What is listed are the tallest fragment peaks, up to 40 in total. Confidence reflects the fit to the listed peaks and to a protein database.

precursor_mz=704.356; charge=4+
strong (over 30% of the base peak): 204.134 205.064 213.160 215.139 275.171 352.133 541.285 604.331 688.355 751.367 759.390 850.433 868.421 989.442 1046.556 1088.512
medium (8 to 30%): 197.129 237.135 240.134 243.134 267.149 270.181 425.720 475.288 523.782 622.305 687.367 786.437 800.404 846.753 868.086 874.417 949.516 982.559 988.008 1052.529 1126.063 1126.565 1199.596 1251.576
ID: LVGM[Oxidation]FFEGEVEKKEEPVVM[Oxidation]ESIAGK
P(correct): 99%
Other possibilities: -
Calculated monoisotopic mass: 2813.3867 Da
Matched intensity: 63%
Cleavages seen: 13 of 24
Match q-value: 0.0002
Taxon: Acetivibrio thermocellus
Marked peaks:
internal PV: 197.129
y2: 204.134
internal GM[Oxidation]: 205.064
b2: 213.160
b3: 270.181
y3: 275.171
internal GM[Oxidation]F: 352.133
y8 2+: 425.720
y5: 475.288
y10 2+: 523.782
y6: 604.331
y7-CH4SO: 687.367
precursor-CH4SO 4+: 688.355
y7: 751.367
y8-CH4SO: 786.437
y8: 850.433
y23 3+: 868.086
y23 3+ 13C: 868.421
y10-CH4SO: 982.559
y18 2+: 988.008
y10: 1046.556
y19 2+: 1052.529
y20 2+: 1126.063
y20 2+ 13C: 1126.565
y21 2+: 1199.596

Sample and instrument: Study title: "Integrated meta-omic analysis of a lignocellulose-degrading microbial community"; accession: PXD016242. Recorded for this sample: organism: SEM1b microbial consortium (Ruminiclostridium thermocellum, Coprothermobacter proteolyticus, Methanothermobacter thermautotrophicus and others); material: cells from culture; medium: spruce cellulose medium; time: 23 h. Proteins were subjected to digestion with trypsin. The fragmentation method was HCD, and the measurements were made on Q Exactive.